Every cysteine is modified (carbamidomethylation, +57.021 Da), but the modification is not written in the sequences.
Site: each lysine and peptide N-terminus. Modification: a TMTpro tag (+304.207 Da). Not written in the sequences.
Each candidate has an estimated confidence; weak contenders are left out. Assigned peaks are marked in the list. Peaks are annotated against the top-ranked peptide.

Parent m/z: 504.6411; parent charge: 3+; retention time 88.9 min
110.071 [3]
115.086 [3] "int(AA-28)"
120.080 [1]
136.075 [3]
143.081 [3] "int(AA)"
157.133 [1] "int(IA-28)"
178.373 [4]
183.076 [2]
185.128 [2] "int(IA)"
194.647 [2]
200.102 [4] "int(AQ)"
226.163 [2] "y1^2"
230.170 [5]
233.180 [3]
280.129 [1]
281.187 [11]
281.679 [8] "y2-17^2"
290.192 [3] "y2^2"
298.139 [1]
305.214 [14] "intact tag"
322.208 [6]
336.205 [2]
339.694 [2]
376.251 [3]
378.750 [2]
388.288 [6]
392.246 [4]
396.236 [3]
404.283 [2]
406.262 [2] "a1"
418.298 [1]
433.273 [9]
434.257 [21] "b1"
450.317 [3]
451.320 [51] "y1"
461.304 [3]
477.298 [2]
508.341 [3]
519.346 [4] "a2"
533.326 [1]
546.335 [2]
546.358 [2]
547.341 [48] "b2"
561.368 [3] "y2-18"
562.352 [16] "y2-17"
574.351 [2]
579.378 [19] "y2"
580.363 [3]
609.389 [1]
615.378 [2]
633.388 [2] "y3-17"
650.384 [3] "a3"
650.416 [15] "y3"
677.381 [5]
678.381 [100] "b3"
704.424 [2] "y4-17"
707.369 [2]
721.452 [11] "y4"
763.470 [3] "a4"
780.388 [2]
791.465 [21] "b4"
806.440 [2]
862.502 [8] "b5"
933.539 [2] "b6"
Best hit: EIMIAAQK - 99%
Mass error: -1.6 ppm; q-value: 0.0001; Observed mass: 1510.901 Da

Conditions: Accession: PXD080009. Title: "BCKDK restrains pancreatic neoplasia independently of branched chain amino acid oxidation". The sample was taken from Mus musculus. Recorded for this sample: material: pancreas tissue; extract: phosphopeptide enrichment (Fe-NTA). Digestion: trypsin. Acquisition details: instrument Orbitrap Fusion Lumos, fragmentation HCD.